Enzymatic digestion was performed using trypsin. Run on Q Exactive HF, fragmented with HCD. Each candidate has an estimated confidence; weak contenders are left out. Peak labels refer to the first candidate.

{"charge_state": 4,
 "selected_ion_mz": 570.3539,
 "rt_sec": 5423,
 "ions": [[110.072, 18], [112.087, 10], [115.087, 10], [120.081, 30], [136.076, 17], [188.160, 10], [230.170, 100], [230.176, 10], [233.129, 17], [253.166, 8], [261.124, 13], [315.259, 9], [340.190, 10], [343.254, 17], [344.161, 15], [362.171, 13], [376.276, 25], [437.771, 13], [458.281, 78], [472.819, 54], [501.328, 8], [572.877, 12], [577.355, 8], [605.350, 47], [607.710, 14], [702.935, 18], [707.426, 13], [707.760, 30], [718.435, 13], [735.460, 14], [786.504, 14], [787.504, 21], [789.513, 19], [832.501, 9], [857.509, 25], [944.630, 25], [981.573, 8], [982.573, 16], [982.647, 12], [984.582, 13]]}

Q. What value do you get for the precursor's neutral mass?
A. The neutral mass is 2277.386 Da, from (m/z − 1.00728) × 4.

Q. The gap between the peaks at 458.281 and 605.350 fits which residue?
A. gap=147.069; residue=phenylalanine (F); residue mass=147.068

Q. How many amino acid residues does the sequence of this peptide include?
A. It contains 13 residues.

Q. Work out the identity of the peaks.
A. immonium R-NH3 at 112.087 | immonium F at 120.081 | immonium Y at 136.076 | whole tag at 230.170 | internal PY-CO at 233.129 | internal PY at 261.124 | a1 at 315.259 | b1 at 343.254 | internal PYT-H2O at 344.161 | internal PYT at 362.171 | y1 at 376.276 | b5++ at 437.771 | b2 at 458.281 | y4++ at 472.819 | y6++ at 572.877 | a3 at 577.355 | b3 at 605.350 | y11+++ at 607.710 | y8++ at 702.935 | b4 at 718.435 | b5-NH3 at 857.509 | y4 at 944.630

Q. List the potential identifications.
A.
  [TMT6plex]-LDFLRPYTVPNK[TMT6plex]K[TMT6plex] (high)

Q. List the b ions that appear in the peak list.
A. b1, b2, b3, b4 and b5.

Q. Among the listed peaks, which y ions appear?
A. y1, y4, y6, y8 and y11.

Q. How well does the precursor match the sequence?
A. Against the calculated m/z of 570.3527, the error is +2.1 ppm.